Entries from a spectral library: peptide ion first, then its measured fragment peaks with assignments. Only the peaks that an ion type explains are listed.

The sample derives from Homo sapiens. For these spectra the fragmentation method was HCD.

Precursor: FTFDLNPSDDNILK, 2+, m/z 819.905
• 120.0810; 1.00 immonium F
• 129.1022; 0.15 y1-H2O+
• 130.0869; 0.10 y1-NH3+
• 147.1128; 0.17 y1+
• 185.0924; 0.08 internal PS
• 200.1397; 0.07 internal LN-CO
• 201.1233; 0.09 internal DL-CO
• 221.1283; 0.44 a2+
• 228.1339; 0.12 internal LN
• 229.1187; 0.07 internal DL
• 231.1129; 0.18 b2-H2O+
• 235.1075; 0.11 internal FD-CO
• 249.1231; 0.35 b2+
• 260.1961; 0.13 y2+
• 263.1029; 0.18 internal FD
• 343.1609; 0.08 internal DLN
• 364.1505; 0.24 internal TFD
• 378.1822; 0.07 b3-H2O+
• 487.3230; 0.07 y4+
• 529.1879; 0.18 internal PSDDN
• 602.3569; 0.09 y5+
• 642.2731; 0.20 internal PSDDNI
• 901.4621; 0.54 y8+
• 1015.5125; 0.09 y9+
Est. probability: 99%

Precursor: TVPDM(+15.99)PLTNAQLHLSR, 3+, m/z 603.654
• 173.1296; 0.65 a2+
• 185.0931; 0.08 internal PD-CO
• 201.1245; 0.14 b2+
• 213.0881; 0.26 internal PD
• 256.6517; 0.08 y4++
• 262.1526; 0.10 y2+
• 263.0710; 0.07 internal DM(+15.99)
• 360.1241; 0.43 internal PDM(+15.99)
• 375.2374; 0.14 y3+
• 512.2966; 0.30 y4+
• 520.2905; 0.18 y9++
• 536.9471; 1.00 y14+++
• 570.2626; 0.07 internal PDM(+15.99)PL
• 576.8267; 0.06 y10++
• 616.3566; 0.07 y11-H2O++
• 616.8475; 0.13 y11-NH3++
• 625.3604; 0.82 y11++
• 666.8766; 0.13 y12-CH4SO++
• 698.8763; 0.13 y12++
• 753.4405; 0.14 y6+
• 756.3898; 0.08 y13++
• 772.9187; 0.19 y14-CH4SO++
• 804.9161; 0.21 y14++
• 824.4840; 0.10 y7+
• 938.5228; 0.15 y8+
• 1039.5704; 0.21 y9+
• 1152.6521; 0.05 y10+
• 1249.7059; 0.23 y11+
Est. probability: 99%